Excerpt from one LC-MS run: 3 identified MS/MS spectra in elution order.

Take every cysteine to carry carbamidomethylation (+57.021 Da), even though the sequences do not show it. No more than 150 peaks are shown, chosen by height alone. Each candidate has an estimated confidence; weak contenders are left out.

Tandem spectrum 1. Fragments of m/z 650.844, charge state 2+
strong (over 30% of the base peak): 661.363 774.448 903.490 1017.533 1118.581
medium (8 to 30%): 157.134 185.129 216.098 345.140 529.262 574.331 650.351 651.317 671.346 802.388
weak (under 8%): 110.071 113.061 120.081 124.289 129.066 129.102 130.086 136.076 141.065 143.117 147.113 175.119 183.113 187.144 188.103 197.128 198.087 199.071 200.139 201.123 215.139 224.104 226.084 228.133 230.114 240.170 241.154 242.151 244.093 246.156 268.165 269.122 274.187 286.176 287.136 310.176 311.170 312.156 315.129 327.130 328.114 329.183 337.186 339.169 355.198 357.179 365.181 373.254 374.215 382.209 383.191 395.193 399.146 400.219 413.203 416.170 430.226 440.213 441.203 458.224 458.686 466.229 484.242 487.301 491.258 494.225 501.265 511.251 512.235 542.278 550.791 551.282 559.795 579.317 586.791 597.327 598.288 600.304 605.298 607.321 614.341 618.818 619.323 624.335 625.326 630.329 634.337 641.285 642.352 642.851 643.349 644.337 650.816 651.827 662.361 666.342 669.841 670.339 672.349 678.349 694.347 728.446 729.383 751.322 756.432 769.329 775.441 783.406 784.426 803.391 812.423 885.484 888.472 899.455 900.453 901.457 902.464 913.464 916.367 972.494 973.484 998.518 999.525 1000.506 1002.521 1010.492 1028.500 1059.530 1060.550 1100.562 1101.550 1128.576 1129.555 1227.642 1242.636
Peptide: GALSAVMPSAGSPR
Posterior probability: 0.90
PTMs: none
Source protein: Ubiquinone biosynthesis monooxygenase COQ6, mitochondrial (COQ6, A0A8D2ZQV7)
Ion assignments: 129.066 b2, 175.119 y1, 242.151 b3, 311.170 b4-H2O, 329.183 b4, 382.209 b5-H2O, 400.219 b5, 630.329 b7, 671.346 y7, 672.349 y7 iso1, 802.388 y8, 803.391 y8 iso1, 901.457 y9, 902.464 y9 iso1, 972.494 y10, 1059.530 y11
Likely interfering peptide: TWHESQM[Oxidation]VEVQTQVSHNTEALK/4 at m/z 650.31, with 147.113 y1, 769.329 b6, 812.423 y7, 899.455 y8, 916.367 b7

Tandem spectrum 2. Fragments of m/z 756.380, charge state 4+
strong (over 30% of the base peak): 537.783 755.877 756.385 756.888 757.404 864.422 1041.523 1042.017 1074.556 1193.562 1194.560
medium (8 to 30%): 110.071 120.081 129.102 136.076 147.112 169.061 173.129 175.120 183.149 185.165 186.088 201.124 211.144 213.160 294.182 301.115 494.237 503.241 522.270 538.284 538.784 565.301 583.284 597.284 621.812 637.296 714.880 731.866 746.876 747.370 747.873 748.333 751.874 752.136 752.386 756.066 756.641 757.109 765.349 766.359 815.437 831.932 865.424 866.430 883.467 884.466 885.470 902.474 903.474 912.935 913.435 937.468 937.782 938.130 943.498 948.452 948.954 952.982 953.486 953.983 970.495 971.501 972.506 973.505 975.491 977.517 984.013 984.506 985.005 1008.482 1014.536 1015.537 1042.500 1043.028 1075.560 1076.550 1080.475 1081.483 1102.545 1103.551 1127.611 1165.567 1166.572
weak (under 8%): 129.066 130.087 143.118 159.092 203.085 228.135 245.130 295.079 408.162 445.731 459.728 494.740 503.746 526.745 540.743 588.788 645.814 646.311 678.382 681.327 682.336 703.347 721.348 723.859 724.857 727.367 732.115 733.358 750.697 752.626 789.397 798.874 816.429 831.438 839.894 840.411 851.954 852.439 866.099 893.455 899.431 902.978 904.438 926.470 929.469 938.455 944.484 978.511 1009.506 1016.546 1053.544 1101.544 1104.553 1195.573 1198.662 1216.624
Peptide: VLNTHTDHSIGGESFTQALAQHLAAEFK
Posterior probability: 0.99
PTMs: none
Ion assignments: 110.071 imm(H), 120.081 imm(F), 129.102 y1-H2O, 130.087 y1-NH3, 147.112 y1, 185.165 a2, 213.160 b2, 228.135 int IGG, 294.182 y2, 459.728 b8^2, 494.237 b9-H2O^2, 494.740 b9-H2O^2 iso1, 503.241 b9^2, 503.746 b9^2 iso1, 565.301 b5, 678.382 y6, 681.327 b13^2, 703.347 y26^4, 751.874 p-H2O^4, 752.136 p-NH3^4, 752.386 p-NH3^4 iso1, 756.385 p^4, 756.641 p^4 iso1, 815.437 y7, 831.438 y15^2, 831.932 y15^2 iso1, 839.894 b16-H2O^2, 899.431 y25^3, 912.935 b17^2, 913.435 b17^2 iso1, 926.470 y8-NH3, 937.468 y26^3, 943.498 y8, 948.452 b18^2, 948.954 b18^2 iso1, 952.982 y18^2, 953.486 y18^2 iso1, 953.983 y18^2 iso2, 1009.506 y19^2, 1014.536 y9, 1015.537 y9 iso1, 1016.546 y9 iso2, 1101.544 b10-NH3, 1127.611 y10, 1198.662 y11
Likely interfering peptide: GQDYTDRPFIPLVQDFGGNK/3 at m/z 756.38, with 186.088 b2, 301.115 b3, 522.270 y5, 637.296 y6, 765.349 y7, 864.422 y8, 1074.556 y10, 1080.475 b9, 1193.562 b10

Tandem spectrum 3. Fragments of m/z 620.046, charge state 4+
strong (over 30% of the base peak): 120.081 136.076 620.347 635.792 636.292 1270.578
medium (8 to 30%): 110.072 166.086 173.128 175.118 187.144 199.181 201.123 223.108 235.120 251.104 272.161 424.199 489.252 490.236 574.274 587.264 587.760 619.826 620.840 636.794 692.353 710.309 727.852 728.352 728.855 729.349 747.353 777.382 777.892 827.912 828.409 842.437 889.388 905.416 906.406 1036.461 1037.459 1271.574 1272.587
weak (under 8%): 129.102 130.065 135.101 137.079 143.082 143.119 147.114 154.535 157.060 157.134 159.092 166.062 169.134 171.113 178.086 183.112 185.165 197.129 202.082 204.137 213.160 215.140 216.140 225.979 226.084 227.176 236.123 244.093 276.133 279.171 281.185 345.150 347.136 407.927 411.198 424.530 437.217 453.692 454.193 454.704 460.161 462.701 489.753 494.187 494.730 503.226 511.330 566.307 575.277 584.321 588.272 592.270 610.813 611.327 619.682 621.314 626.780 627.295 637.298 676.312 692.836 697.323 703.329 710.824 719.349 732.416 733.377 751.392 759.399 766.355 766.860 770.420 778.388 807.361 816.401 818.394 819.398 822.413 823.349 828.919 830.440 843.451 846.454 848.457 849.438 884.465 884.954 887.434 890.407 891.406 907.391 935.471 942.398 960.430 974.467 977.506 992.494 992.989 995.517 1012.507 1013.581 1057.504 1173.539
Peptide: YSNEDTLTVAIPHFWEHFDR
Posterior probability: 0.99
PTMs: none
Ion assignments: 110.072 imm(H), 120.081 imm(F), 136.076 imm(Y), 137.079 imm(Y) iso1, 143.119 int VA-CO, 159.092 imm(W), 171.113 int VA, 173.128 int TV-CO, 175.118 y1, 183.112 int TV-H2O, 187.144 int TL-CO, 197.129 int TL-H2O, 201.123 int TV, 202.082 int SN, 215.140 int TL, 223.108 a2, 226.084 int NE-H2O, 235.120 int PH, 236.123 int PH iso1, 244.093 int NE, 251.104 b2, 272.161 int TVA, 347.136 b3-H2O, 424.199 y9^3, 424.530 y9^3 iso1, 437.217 y3, 494.187 b4, 574.274 y4, 575.277 y4 iso1, 587.264 y8^2, 587.760 y8^2 iso1, 626.780 y9-H2O^2, 635.792 y9^2, 636.292 y9^2 iso1, 636.794 y9^2 iso2, 637.298 y9^2 iso3, 703.329 y5, 719.349 y11-NH3^2, 727.852 y11^2, 728.352 y11^2 iso1, 728.855 y11^2 iso2, 777.382 y12^2, 823.349 b7, 827.912 y13^2, 828.409 y13^2 iso1, 884.465 y14^2, 889.388 y6, 992.494 y16^2, 992.989 y16^2 iso1, 1036.461 y7, 1037.459 y7 iso1, 1173.539 y8, 1270.578 y9, 1271.574 y9 iso1, 1272.587 y9 iso2

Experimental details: Source species: Scophthalmus maximus. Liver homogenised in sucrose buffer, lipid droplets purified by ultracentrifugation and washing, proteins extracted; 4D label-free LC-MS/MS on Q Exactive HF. Experimental condition: material: liver lipid droplets; time: 48 hours post-injection; treatment: PBS injection (control). enzyme=trypsin. The instrument was Q Exactive HF, and the fragmentation method was HCD.